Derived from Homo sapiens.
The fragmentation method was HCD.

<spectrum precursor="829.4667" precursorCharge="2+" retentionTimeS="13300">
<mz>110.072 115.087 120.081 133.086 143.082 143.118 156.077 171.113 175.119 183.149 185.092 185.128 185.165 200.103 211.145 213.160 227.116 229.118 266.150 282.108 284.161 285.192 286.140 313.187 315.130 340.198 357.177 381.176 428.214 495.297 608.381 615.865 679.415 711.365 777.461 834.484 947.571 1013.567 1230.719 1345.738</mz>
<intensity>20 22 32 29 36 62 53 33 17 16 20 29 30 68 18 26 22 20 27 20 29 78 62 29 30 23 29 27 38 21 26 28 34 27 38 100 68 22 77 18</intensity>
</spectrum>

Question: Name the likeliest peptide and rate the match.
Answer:
#1 AAGIDPSVIGPQVLLAH (99%)

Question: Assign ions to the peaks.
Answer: 834.484: y8, 285.192: a4, 1230.719: y12, 200.103: b3, 947.571: y9, 143.118: int GI-28, 286.140: int GID, 156.077: y1, 777.461: y7, 428.214: b5, 143.082: b2, 171.113: int GI, 185.165: int VI-28, 185.128: int LA, 284.161: int PSV, 357.177: int AGID, 313.187: b4, 615.865: y12(2+), 711.365: b8, 266.150: int PSV-18, 213.160: int VI, 340.198: y3, 227.116: y2, 115.087: a2, 110.072: imm(H), 185.092: int PS, 229.118: int ID, 1345.738: y13

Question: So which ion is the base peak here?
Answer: At m/z 834.484 the ion is y8, which denotes the last 8 residues (GPQVLLAH), charge 1+.

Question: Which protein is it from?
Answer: Cytochrome P450 2U1 (CYP2U1, Q7Z449), residues 93 to 109.

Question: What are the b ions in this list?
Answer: b2, b3, b4, b5 and b8.

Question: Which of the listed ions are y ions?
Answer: y1, y2, y3, y7, y8, y9, y12 and y13.